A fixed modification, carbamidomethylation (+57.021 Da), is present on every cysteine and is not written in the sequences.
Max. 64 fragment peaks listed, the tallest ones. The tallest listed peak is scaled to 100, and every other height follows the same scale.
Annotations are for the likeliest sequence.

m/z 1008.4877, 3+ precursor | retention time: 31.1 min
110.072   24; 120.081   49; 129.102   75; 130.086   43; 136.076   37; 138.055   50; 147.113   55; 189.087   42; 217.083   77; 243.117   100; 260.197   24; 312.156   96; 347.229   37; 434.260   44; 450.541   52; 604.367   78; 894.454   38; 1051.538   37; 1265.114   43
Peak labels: y1 (147.113), y2 (260.197), y3 (347.229), y4 (434.260), y6 (604.367), y16++ (894.454), y19++ (1051.538), b2 (217.083), y1-H2O (129.102), y1-NH3 (130.086), b3-H2O (312.156), a2 (189.087)
Possible identities:
  DTLTSM[Oxidation]QESQVAQQARDWVNDGLSSLK (0.90)
PTMs: oxidation on M6
Elemental formula: C125H203N37O48S
Explained intensity: 64%
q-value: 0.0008
Species: Equus caballus
Neutral mass: 3022.441 Da

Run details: Source species: Equus caballus. Sample details: material: synovial fluid; extract: ProteoMiner depleted. Protein cleavage by trypsin. The spectra were recorded on Q Exactive.